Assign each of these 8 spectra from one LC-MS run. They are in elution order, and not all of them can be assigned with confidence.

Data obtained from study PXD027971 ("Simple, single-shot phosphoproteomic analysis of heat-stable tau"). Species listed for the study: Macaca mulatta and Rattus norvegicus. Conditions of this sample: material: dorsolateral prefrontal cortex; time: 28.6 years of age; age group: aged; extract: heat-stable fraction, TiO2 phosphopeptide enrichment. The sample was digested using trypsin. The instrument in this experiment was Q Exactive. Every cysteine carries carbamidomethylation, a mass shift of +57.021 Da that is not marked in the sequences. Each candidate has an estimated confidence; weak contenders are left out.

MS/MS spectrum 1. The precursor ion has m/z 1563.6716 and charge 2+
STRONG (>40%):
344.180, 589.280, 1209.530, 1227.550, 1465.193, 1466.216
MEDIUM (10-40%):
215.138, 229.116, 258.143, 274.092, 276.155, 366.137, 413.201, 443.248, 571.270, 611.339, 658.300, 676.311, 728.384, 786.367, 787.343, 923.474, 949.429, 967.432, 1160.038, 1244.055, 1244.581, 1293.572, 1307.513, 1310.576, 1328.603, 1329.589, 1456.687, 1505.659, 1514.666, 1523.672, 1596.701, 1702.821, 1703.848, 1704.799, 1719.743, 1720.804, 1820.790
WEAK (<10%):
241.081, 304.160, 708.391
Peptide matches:
* TLEVVS[Phospho]PSQSVTGSAGHT[Phospho]PYYQSPTDEK via the M+1 peak - very low
* TLEVVS[Phospho]PSQSVTGS[Phospho]AGHTPYYQSPTDEK via the M+1 peak - very low
* TLEVVSPS[Phospho]QSVTGSAGHT[Phospho]PYYQSPTDEK via the M+1 peak - very low
* TLEVVSPS[Phospho]QSVTGS[Phospho]AGHTPYYQSPTDEK via the M+1 peak - very low
These differ only in where the modification sits.
Explained peaks under the best match: 589.28 = y5 | 1209.53 = y10-H2O | 1227.55 = y10 | 344.18 = b3 | 1820.79 = y17-H3PO4 | 571.27 = y5-H2O | 658.30 = y6-H2O | 676.31 = y6 | 443.25 = b4 | 215.14 = b2 | 923.47 = b9-H3PO4 | 949.43 = y8-H2O | 967.43 = y8 | 1719.74 = y16-H3PO4 | 1310.58 = y11-H3PO4 | 276.16 = y2 | 258.14 = y2-H2O | 229.12 = int(EV) | 611.34 = b6-H3PO4 | 787.34 = y7-NH3 | 708.39 = b7-H3PO4

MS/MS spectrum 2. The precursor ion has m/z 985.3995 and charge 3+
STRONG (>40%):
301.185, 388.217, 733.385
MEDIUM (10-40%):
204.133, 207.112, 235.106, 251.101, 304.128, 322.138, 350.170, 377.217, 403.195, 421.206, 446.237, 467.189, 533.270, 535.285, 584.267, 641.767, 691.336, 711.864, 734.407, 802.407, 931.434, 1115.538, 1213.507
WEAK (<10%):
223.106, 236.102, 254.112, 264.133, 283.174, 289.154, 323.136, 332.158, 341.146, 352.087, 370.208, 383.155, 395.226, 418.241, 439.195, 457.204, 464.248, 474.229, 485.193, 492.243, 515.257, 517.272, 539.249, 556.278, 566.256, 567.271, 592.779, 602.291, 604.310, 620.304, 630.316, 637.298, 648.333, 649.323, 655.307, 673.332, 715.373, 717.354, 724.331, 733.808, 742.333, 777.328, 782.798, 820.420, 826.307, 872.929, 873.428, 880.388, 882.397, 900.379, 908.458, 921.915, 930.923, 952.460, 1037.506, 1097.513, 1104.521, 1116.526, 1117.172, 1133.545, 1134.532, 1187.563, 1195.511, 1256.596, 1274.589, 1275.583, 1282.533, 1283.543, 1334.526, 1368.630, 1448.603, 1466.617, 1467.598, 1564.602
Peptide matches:
* AYSYVASS[Phospho]SPPLSPSS[Phospho]PS[Phospho]ESPTFSPGK - moderate
* AYSYVASS[Phospho]SPPLSPS[Phospho]SPSES[Phospho]PTFSPGK - very low
These differ only in where the modification sits.
Explained peaks under the best match: 301.19 = y3 | 388.22 = y4 | 733.39 = y7 | 207.11 = a2 | 322.14 = b3 | 235.11 = b2 | 304.13 = b3-H2O | 204.13 = y2 | 421.21 = int(SYVA) | 467.19 = b4-H2O | 1213.51 = y11 | 584.27 = b5 | 1115.54 = y11-H3PO4 | 350.17 = int(SYV) | 251.10 = int(YS) | 802.41 = y8-H2O | 535.29 = y5 | 641.77 = y12-H3PO4^2 | 395.23 = int(SPPL) | 820.42 = y8 | 283.17 = y3-H2O | 930.92 = y18-H3PO4^2 | 655.31 = b6 | 223.11 = int(YS-CO) | 715.37 = y7-H2O | 556.28 = a5 | 352.09 = int(S[Phospho]SP) | 566.26 = b5-H2O | 370.21 = y4-H2O | 724.33 = b7-H2O | 742.33 = b7 | 733.81 = y14-H3PO4^2 | 637.30 = b6-H2O | 782.80 = y14^2 | 1466.62 = y14-H3PO4 | 1283.54 = y12-H3PO4 M+1 | 332.16 = int(FSP) | 882.40 = y17-H3PO4^2 | 1282.53 = y12-H3PO4 | 1564.60 = y14 | 777.33 = y15-H3PO4^2 | 826.31 = y15^2 | 517.27 = y5-H2O

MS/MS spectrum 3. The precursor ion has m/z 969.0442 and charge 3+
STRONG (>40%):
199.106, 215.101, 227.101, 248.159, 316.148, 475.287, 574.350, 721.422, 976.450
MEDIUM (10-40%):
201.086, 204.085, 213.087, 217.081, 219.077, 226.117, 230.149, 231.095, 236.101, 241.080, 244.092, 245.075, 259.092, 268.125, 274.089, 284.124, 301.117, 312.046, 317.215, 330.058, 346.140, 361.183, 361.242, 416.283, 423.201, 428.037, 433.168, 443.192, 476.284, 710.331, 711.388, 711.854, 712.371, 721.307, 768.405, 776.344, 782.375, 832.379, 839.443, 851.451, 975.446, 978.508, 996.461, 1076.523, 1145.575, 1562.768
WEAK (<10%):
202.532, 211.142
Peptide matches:
* DVMSDETNNEETES[Phospho]PS[Phospho]QEFVNITK via the M+2 peak - very low
* DVMSDET[Phospho]NNEETES[Phospho]PSQEFVNITK via the M+2 peak - very low
* DVMSDETNNEET[Phospho]ES[Phospho]PSQEFVNITK via the M+2 peak - very low
* DVMS[Phospho]DETNNEETES[Phospho]PSQEFVNITK via the M+2 peak - very low
These differ only in where the modification sits.
Explained peaks under the best match: 475.29 = y4 | 215.10 = b2 | 248.16 = y2 | 721.42 = y6 | 574.35 = y5 | 361.24 = y3 | 346.14 = b3 | 230.15 = y2-H2O | 978.51 = y8 | 433.17 = b4 | 361.18 = int(FVN)

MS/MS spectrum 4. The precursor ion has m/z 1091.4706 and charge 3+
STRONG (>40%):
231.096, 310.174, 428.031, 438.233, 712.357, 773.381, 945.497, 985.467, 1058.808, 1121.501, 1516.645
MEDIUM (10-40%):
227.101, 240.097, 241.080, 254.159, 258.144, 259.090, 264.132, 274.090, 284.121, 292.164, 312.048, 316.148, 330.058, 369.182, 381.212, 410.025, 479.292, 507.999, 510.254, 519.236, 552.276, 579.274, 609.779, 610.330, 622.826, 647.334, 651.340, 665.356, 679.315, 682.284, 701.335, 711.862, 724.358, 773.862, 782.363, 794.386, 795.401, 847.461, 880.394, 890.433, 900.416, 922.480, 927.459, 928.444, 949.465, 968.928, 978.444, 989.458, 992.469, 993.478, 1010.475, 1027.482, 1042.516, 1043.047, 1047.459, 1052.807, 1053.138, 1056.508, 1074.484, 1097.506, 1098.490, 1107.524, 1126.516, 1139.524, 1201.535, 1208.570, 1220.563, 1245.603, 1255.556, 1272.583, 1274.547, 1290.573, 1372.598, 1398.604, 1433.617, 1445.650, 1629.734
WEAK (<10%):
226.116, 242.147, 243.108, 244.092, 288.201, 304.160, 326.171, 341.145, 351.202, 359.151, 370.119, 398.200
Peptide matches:
* RPDIQYPDATDEDITS[Phospho]HVESEELNGAYK - low
* RPDIQYPDATDEDITSHVES[Phospho]EELNGAYK - low
* RPDIQYPDATDEDIT[Phospho]SHVESEELNGAYK - very low
These differ only in where the modification sits.
Species: Macaca mulatta
Explained peaks under the best match: 1058.81 = prec-H3PO4^3 | 1516.65 = b13 | 773.38 = b6 | 310.17 = y2 | 231.10 = int(EE-CO) | 985.47 = b8 | 1121.50 = y10-H2O | 438.23 = y4 | 1272.58 = b11 | 1139.52 = y10 | 1220.56 = y11-H2O | 254.16 = b2 | 369.18 = b3 | 552.28 = y5 | 665.36 = y6 | 1255.56 = b11-NH3 | 610.33 = b5 | 1629.73 = b14 | 1201.54 = y22-H3PO4^2 | 1010.48 = y9 | 284.12 = int(PDA) | 241.08 = int(EE-H2O) | 579.27 = b10^2 | 381.21 = y3 | 993.48 = y9-H2O M+1 | 316.15 = int(VES) | 1126.52 = b20-H3PO4^2 | 1056.51 = b9 | 679.32 = y12-H2O^2 | 968.93 = b17-H3PO4^2 | 992.47 = y9-H2O | 900.42 = b16-H3PO4^2 | 292.16 = y2-H2O | 259.09 = int(EE) | 326.17 = int(PDI) | 243.11 = int(NGA) | 242.15 = int(IQ)

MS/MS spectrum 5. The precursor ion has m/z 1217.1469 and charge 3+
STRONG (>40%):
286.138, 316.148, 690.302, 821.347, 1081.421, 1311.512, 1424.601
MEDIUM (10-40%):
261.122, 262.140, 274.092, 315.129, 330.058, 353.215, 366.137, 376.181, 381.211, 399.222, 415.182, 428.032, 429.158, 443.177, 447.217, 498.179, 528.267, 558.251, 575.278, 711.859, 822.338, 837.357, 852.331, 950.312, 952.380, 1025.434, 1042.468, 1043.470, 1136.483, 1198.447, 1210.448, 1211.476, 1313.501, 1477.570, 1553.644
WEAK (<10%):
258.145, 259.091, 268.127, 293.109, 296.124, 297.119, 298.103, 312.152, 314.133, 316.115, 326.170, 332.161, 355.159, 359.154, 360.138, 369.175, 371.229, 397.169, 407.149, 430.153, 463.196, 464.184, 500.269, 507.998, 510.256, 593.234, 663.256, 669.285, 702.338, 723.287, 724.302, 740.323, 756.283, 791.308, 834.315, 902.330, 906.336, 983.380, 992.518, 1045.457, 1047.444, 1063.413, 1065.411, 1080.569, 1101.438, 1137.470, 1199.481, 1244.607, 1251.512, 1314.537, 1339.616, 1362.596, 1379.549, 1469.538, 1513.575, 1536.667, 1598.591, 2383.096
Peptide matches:
* EGVIEPDTDS[Phospho]PQEMGDENAEITEEMMDQANDK via the M+2 peak - moderate
* EGVIEPDT[Phospho]DSPQEMGDEN[Deamidated]AEITEEMMDQANDK via the M+1 peak - very low
* EGVIEPDT[Phospho]DSPQEMGDENAEITEEMMDQANDK via the M+2 peak - very low
Explained peaks under the best match: 1311.51 = y11 | 690.30 = y6 | 286.14 = b3 | 1424.60 = y12 | 821.35 = y7 | 1081.42 = y9 | 952.38 = y8 | 447.22 = y4 | 528.27 = b5 | 1210.45 = y10 | 575.28 = y5 | 376.18 = y3 | 558.25 = y5-NH3 | 1553.64 = y13 | 1025.43 = b10-H3PO4 | 381.21 = b4-H2O | 315.13 = int(ENA) | 399.22 = b4 | 1477.57 = b13 | 429.16 = int(PDTD) | 443.18 = int(EPDT) | 262.14 = y2 | 360.14 = int(TEE) | 500.27 = a5 | 314.13 = int(PDT) | 1063.41 = y9-H2O | 355.16 = int(PQE) | 268.13 = b3-H2O | 259.09 = int(EE) | 359.15 = y3-NH3 | 983.38 = y17-NH3^2 | 258.15 = a3 | 371.23 = a4 | 510.26 = b5-H2O | 296.12 = int(PDT-H2O) | 297.12 = int(ENA-H2O) | 430.15 = int(DENA)

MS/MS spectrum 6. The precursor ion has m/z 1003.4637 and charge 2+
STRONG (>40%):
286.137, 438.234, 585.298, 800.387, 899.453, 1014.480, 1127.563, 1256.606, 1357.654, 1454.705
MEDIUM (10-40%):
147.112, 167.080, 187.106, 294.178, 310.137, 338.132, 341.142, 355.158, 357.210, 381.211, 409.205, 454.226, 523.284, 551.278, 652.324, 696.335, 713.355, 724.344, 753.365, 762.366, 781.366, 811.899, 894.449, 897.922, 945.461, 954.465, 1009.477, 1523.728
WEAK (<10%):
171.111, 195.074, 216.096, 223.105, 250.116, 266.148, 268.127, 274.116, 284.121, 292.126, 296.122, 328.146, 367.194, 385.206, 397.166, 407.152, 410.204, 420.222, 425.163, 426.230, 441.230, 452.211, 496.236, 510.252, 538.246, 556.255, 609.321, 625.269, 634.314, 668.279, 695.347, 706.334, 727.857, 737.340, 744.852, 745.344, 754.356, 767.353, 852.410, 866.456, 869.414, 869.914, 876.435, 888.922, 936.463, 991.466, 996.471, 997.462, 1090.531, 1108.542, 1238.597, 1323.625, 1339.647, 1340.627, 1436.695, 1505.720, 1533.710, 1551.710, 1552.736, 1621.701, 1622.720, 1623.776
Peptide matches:
* LGDVSPT[Phospho]Q[Deamidated]IDVSQFGSFK - high
Modifications: phosphorylation on T7 and deamidation on Q8
Calculated monoisotopic mass: 2004.9082 Da
Matched intensity: 66%
Explained peaks: 1014.48 = y9 | 800.39 = y7 | 1127.56 = y10 | 286.14 = b3 | 585.30 = y5 | 438.23 = y4 | 899.45 = y8 | 1256.61 = y11 | 954.47 = prec-H3PO4^2 | 781.37 = b8-H3PO4 | 762.37 = y14-H3PO4^2 | 1523.73 = y14-H3PO4 | 294.18 = y2 | 713.36 = y6 | 357.21 = a4 | 454.23 = b5-H2O | 894.45 = b9-H3PO4 | 811.90 = y15-H3PO4^2 | 381.21 = y3 | 551.28 = b6-H2O | 652.32 = b7-H3PO4 | 187.11 = int(VS) | 1009.48 = b10-H3PO4 | 696.34 = y6-NH3 | 147.11 = y1 | 897.92 = y17-H3PO4^2 | 1108.54 = b11-H3PO4 | 171.11 = b2 | 1436.70 = y13-H3PO4 | 1238.60 = y11-H2O | 268.13 = b3-H2O | 996.47 = y9-H2O | 997.46 = y9-NH3 | 1339.65 = y12-H3PO4 | 292.13 = int(FGS) | 869.91 = y16-H3PO4^2 M+1 | 695.35 = y6-H2O | 1323.63 = b13-H3PO4 | 216.10 = int(SQ) | 367.19 = b4-H2O | 869.41 = y16-H3PO4^2 | 420.22 = y4-H2O | 1621.70 = y14 | 274.12 = int(FGS-H2O) | 385.21 = b4

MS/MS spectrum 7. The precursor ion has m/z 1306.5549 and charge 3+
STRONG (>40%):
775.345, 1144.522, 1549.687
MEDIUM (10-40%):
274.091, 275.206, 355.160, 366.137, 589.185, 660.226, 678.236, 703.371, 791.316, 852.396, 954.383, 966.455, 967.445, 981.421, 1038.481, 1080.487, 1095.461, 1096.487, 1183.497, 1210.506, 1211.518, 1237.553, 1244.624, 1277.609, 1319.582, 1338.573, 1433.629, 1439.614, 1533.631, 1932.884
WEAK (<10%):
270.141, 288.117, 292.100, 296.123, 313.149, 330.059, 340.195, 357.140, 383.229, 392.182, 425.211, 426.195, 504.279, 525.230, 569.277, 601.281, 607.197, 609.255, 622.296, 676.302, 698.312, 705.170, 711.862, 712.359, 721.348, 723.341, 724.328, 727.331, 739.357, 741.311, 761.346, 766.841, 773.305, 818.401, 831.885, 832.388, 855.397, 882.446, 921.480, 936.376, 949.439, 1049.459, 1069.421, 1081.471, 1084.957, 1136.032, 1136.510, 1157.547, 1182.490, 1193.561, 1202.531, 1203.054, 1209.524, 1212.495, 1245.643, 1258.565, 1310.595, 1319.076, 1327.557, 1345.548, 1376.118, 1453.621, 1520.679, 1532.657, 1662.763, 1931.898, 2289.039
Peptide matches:
* DSYS[Phospho]GDALYDLYADPDGSPATLPGGKDNEETSCLSR via the M+1 peak - low
* DS[Phospho]YSGDALYDLYADPDGSPATLPGGKDNEETSCLSR via the M+1 peak - low
These differ only in where the modification sits.
Explained peaks under the best match: 1549.69 = y14 | 775.35 = y14^2 | 1144.52 = y22^2 | 791.32 = b8-H3PO4 | 678.24 = b7-H3PO4 | 966.46 = y18^2 | 954.38 = b9-H3PO4 | 1095.46 = y9 | 1038.48 = y20^2 | 1211.52 = y10 M+1 | 1210.51 = y10 | 1319.58 = y25^2 M+1 | 1338.57 = y11 | 1183.50 = b11-H3PO4 M+1 | 981.42 = y8 | 1237.55 = y24^2 | 852.40 = y7 | 1931.90 = y18 | 723.34 = y6 | 1182.49 = b11-H3PO4 | 1319.08 = y25^2 | 766.84 = y14-NH3^2 | 832.39 = y15^2 M+1 | 607.20 = b6-H3PO4 | 1532.66 = y14-NH3 | 1662.76 = y15 | 831.89 = y15^2 | 1345.55 = b12-H3PO4 | 622.30 = y5 | 383.23 = int(PATL) | 705.17 = b6 | 525.23 = int(PDGSPA) | 357.14 = int(PDGS) | 313.15 = int(GSPA) | 698.31 = y12^2 | 392.18 = int(LYD) | 270.14 = int(PAT) | 340.20 = int(PGGK)

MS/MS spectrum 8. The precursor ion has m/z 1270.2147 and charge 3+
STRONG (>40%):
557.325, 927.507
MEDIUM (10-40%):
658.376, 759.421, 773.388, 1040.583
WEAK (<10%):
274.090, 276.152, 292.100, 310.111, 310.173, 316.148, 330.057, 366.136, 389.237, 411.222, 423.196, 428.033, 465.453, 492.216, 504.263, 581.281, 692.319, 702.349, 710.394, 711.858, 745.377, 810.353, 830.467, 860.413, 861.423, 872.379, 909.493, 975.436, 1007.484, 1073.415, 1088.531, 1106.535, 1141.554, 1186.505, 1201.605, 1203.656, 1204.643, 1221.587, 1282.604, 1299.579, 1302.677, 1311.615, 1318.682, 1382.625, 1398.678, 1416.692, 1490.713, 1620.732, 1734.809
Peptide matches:
* GHDLS[Phospho]PLASDILTNTS[Phospho]GSM[Oxidation]DEGDDYLPATTPALEK via the M+1 peak - very low
* GHDLS[Phospho]PLASDILTNTSGS[Phospho]M[Oxidation]DEGDDYLPATTPALEK via the M+1 peak - very low
* GHDLS[Phospho]PLASDILTNT[Phospho]SGSM[Oxidation]DEGDDYLPATTPALEK via the M+1 peak - very low
* GHDLS[Phospho]PLASDILT[Phospho]NTSGSM[Oxidation]DEGDDYLPATTPALEK via the M+1 peak - very low
These differ only in where the modification sits.
Explained peaks under the best match: 927.51 = y9 | 557.33 = y5 | 658.38 = y6 | 759.42 = y7 | 1040.58 = y10 | 773.39 = b8-H3PO4 | 492.22 = b5-H3PO4 | 1490.71 = y14 | 1299.58 = b12 | 1186.51 = b11 | 1201.61 = b12-H3PO4 | 1088.53 = b11-H3PO4 | 702.35 = b7-H3PO4 | 909.49 = y9-H2O | 1203.66 = y11 | 1382.63 = b13-H2O | 830.47 = y8 | 310.11 = b3 | 389.24 = y3 | 1302.68 = b13-H3PO4 | 1318.68 = y12 | 1734.81 = y16 | 411.22 = int(PALE) | 1416.69 = b14-H3PO4 | 975.44 = b10-H3PO4 | 276.15 = y2 | 423.20 = b4 | 861.42 = b9-H3PO4 M+1 | 1073.42 = b10 | 860.41 = b9-H3PO4 | 292.10 = b3-H2O | 316.15 = int(SDI)